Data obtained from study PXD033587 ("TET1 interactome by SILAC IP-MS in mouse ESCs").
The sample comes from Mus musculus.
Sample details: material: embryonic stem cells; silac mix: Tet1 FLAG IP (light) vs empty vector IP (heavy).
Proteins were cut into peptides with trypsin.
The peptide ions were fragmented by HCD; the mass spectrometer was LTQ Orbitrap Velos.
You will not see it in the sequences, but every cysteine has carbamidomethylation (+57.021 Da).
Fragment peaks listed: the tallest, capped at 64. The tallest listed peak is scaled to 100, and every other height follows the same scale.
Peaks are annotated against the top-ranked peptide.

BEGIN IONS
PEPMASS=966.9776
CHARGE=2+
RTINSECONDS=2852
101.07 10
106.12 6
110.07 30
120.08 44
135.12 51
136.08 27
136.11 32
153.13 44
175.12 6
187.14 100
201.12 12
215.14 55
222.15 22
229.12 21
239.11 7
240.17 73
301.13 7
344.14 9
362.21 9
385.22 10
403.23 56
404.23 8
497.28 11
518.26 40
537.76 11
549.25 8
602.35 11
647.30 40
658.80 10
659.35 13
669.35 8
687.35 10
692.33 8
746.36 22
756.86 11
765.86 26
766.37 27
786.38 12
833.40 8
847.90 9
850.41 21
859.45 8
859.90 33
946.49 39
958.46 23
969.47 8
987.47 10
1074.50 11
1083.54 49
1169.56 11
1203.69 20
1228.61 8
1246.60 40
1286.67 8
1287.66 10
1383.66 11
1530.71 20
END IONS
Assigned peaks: 153.13 -> y1, 240.17 -> y2, 403.23 -> y3, 518.26 -> y4, 647.30 -> y5, 746.36 -> y6, 859.45 -> y7, 946.49 -> y8, 1083.54 -> y9, 1246.60 -> y10, 1383.66 -> y11, 692.33 -> y11²⁺, 786.38 -> y13²⁺, 859.90 -> y14²⁺, 215.14 -> b2, 362.21 -> b3, 687.35 -> b6, 850.41 -> b7, 987.47 -> b8, 1074.50 -> b9, 537.76 -> b9²⁺, 1286.67 -> b11, 1530.71 -> b13, 765.86 -> b13²⁺, 135.12 -> y1-H2O, 136.11 -> y1-NH3, 222.15 -> y2-H2O, 385.22 -> y3-H2O, 1228.61 -> y10-H2O, 669.35 -> b6-H2O, 969.47 -> b8-H2O, 1169.56 -> b10-H2O, 756.86 -> b13-H2O²⁺, 187.14 -> a2, 958.46 -> prec-NH3²⁺, 201.12 -> int. SL, 229.12 -> int. VE, 239.11 -> int. TH, 301.13 -> int. HY, 344.14 -> int. VED, 110.07 -> imm. H, 120.08 -> imm. F, 136.08 -> imm. Y
Suggested sequence: TLFSTHYHSLVEDYSK[Label:13C(6)]
Estimated confidence: very strong, 99%
Other contenders: -
Monoisotopic mass: 1931.9361 Da; Error: +2.4 ppm; Share of listed intensity explained: 88%; Cleavages seen: 13 of 15; From protein: DNA mismatch repair protein Msh6 (Msh6, P54276); Taxon: Mus musculus; Residues whose order the peaks leave open: T1-L2, S4-T5